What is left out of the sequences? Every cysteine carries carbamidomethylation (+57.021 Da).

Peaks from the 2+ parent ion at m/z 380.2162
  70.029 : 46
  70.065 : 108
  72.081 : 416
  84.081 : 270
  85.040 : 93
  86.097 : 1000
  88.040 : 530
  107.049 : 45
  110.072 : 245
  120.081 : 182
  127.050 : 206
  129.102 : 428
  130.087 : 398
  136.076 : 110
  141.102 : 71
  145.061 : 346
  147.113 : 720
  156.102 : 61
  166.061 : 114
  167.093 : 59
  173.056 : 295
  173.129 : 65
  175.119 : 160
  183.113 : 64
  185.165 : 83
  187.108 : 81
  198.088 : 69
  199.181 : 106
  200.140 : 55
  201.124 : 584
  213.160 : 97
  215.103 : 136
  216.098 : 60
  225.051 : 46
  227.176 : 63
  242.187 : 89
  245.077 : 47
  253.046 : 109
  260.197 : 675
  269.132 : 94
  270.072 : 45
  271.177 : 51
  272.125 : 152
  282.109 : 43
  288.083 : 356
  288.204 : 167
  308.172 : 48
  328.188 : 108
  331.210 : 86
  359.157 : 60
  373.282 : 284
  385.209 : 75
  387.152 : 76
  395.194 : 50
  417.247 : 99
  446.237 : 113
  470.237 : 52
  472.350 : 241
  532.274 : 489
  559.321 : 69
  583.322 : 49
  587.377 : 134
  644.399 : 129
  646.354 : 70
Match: N[Deamidated]GDVLIK [confident, 99%]
Mods: deamidation on N1 | Intensity explained: 64% | Bonds covered: 6 of 6 | Observed mass: 758.418 Da | Order taken from the database: none
Marked peaks:
ion	m/z
immonium V	72.08
immonium K-NH3	84.08
immonium L/I	86.10
a1	88.04
y1-H2O	129.10
y1-NH3	130.09
a2	145.06
y1	147.11
b2	173.06
VL-CO internal	185.17
DV-CO internal	187.11
LI-CO internal	199.18
VL internal	213.16
DV internal	215.10
LI internal	227.18
y2-H2O	242.19
y2	260.20
b3-H2O	270.07
GDV internal	272.13
b3	288.08
DVL internal	328.19
a4	359.16
y3	373.28
GDVL internal	385.21
b4	387.15
y4	472.35
y5	587.38
y6	644.40

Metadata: The material is from Borreliella burgdorferi. Experimental condition: run type: fraction series; strain: B31-5A4; extract: total proteome, high pH reversed-phase fractionation; fraction: fraction 5.